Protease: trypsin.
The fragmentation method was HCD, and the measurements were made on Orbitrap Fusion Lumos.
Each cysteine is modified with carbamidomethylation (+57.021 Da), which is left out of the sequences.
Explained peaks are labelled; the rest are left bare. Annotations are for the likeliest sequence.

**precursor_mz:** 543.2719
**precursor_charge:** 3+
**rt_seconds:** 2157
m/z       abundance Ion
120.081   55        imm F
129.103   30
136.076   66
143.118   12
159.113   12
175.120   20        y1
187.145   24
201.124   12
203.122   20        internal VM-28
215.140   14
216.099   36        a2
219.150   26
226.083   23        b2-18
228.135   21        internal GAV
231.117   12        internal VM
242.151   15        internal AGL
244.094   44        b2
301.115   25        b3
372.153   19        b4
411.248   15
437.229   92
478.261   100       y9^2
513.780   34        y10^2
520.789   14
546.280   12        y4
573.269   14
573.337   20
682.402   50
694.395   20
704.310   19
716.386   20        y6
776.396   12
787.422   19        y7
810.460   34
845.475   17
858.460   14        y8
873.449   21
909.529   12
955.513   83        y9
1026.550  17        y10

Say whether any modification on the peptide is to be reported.
No modification to report.

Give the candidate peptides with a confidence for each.
NEGAVMAPAAGLHFSR (high, 99%)